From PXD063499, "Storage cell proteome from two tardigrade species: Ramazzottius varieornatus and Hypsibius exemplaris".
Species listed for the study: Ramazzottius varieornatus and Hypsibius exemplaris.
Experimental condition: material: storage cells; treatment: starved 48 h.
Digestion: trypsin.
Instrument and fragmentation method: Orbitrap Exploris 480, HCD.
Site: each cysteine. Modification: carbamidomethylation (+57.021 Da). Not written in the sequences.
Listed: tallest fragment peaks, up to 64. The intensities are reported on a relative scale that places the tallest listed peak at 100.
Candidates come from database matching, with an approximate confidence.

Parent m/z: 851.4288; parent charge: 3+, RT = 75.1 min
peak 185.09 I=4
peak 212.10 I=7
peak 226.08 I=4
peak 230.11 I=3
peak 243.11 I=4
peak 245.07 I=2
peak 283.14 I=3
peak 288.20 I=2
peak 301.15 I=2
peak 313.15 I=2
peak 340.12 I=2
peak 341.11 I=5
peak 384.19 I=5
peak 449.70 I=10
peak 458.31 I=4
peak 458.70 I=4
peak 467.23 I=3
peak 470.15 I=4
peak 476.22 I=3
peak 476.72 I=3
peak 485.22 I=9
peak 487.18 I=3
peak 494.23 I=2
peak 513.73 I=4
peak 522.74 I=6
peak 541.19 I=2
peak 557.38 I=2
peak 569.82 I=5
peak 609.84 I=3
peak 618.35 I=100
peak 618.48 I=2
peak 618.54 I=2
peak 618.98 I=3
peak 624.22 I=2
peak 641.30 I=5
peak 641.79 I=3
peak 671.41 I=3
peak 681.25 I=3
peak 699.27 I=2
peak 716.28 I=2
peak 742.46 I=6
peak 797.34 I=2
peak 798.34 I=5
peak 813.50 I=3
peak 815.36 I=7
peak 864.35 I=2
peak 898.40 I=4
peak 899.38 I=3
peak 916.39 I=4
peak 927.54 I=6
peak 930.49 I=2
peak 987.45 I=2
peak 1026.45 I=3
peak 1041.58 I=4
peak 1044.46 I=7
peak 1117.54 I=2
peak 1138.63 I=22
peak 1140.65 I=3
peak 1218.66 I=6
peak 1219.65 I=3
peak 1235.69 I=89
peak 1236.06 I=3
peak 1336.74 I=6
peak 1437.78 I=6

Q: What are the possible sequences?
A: QNDEATGVTAGATTPPNNAANVGLLR (very high, 99%)

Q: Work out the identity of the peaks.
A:
- 212.10: PN internal
- 226.08: b2-NH3+
- 230.11: ATG internal
- 243.11: b2+
- 245.07: DE internal
- 288.20: y2+
- 301.15: TAGA internal
- 340.12: b3-H2O+
- 341.11: b3-NH3+
- 458.31: y4+
- 470.15: b4-NH3+
- 487.18: b4+
- 541.19: b5-NH3+
- 557.38: y5+
- 569.82: y11++
- 609.84: y12-NH3++
- 618.35: y12++
- 671.41: y6+
- 699.27: b7-NH3+
- 716.28: b7+
- 742.46: y7+
- 797.34: b8-H2O+
- 798.34: b8-NH3+
- 813.50: y8+
- 815.36: b8+
- 898.40: b9-H2O+
- 899.38: b9-NH3+
- 916.39: b9+
- 927.54: y9+
- 987.45: b10+
- 1026.45: b11-H2O+
- 1041.58: y10+
- 1044.46: b11+
- 1138.63: y11+
- 1218.66: y12-NH3+
- 1235.69: y12+
- 1336.74: y13+
- 1437.78: y14+

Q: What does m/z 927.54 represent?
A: That peak, m/z 927.54, is y9+: the last 9 residues (NAANVGLLR), charge 1+.

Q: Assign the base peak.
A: At m/z 618.35: y12++, corresponding to the last 12 residues (PPNNAANVGLLR), charge 2+.

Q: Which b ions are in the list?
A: b2, b4, b7, b8, b9, b10 and b11.